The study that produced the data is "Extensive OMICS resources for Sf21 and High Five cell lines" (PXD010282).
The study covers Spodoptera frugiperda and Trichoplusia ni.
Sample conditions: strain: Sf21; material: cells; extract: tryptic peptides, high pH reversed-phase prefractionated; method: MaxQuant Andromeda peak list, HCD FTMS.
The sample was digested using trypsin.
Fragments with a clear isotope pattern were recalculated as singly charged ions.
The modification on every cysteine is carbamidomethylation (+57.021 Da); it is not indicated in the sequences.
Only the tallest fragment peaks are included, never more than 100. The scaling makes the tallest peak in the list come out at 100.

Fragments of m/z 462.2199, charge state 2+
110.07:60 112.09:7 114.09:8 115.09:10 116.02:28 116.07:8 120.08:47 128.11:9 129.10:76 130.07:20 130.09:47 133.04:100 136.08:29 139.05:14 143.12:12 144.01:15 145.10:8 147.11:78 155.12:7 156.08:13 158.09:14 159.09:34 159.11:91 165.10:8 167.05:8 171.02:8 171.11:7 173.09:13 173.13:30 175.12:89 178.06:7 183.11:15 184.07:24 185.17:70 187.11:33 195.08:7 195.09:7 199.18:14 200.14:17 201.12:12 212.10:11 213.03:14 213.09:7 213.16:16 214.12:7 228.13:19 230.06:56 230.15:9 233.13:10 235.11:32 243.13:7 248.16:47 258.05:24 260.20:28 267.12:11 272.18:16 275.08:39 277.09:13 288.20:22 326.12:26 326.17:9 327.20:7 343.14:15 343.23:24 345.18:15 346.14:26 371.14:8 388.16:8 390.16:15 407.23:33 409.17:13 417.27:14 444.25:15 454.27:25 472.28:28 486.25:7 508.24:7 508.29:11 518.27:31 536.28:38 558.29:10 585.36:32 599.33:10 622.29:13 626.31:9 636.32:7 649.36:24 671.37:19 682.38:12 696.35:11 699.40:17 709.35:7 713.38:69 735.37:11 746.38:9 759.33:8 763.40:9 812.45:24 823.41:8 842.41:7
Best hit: CNIEM[Oxidation]LK
Conf.: very strong
Could also be: none
Share of listed intensity explained: 30% | Order not fixed by the main ion series: none
Explained peaks:
133.04  a1
147.11  y1
129.10  y1-H2O
130.09  y1-NH3
275.08  b2
536.28  y4
407.23  y3
585.36  y5-CH4SO
518.27  y4-H2O
260.20  y2
472.28  y4-CH4SO
258.05  b2-NH3
649.36  y5
343.23  y3-CH4SO
699.40  y6-CH4SO
763.40  y6
746.38  y6-NH3
388.16  b3
371.14  b3-NH3